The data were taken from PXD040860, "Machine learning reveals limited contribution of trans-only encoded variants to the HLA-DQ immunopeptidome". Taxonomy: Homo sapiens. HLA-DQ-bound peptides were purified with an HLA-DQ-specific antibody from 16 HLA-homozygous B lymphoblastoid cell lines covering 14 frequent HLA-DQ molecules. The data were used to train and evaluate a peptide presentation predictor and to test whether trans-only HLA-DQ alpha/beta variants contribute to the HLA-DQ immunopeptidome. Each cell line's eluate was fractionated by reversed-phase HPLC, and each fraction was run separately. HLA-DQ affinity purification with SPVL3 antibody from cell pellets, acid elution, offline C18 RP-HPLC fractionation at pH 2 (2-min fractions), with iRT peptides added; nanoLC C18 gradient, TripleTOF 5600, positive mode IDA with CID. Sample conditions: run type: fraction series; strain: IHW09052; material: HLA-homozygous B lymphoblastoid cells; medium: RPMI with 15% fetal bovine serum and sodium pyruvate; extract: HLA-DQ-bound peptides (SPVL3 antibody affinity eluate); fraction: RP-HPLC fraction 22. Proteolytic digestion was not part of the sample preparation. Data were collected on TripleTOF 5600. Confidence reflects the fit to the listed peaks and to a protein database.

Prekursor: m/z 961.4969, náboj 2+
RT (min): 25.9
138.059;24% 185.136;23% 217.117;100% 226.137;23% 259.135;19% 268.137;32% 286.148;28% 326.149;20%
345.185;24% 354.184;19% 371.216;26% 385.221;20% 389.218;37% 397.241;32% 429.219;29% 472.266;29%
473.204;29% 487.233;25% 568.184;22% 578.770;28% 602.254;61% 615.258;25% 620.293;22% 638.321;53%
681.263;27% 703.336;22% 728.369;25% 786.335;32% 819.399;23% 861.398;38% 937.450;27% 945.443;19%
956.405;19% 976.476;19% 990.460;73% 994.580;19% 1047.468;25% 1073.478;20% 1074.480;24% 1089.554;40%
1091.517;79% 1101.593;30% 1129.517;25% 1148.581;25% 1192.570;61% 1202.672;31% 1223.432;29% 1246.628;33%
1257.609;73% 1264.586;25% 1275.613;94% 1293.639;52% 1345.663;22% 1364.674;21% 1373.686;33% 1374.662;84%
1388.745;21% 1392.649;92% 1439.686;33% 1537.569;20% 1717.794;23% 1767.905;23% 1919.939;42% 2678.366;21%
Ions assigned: {"y2 +PT": 217.117, "b3 +KPY": 389.218, "b8": 990.460, "b9 +T": 1091.517, "b10 +T": 1192.570, "b8-NH3^2+": 487.233, "b9-NH3": 1074.480, "b11-H2O": 1275.613, "b12-H2O": 1374.662, "internal PNNFE": 602.254}
Leading candidate: KPYPNNFETTTVITVPT
Confidence: probable
Chemical formula: C88H136N20O28
Error: -2.1 ppm
Explained intensity: 29%
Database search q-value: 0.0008
Taxon: Homo sapiens
Neutral mass: 1920.979 Da
Order not shown by the fragments: K1-Y3, P4-E8, T11-V15, P16-T17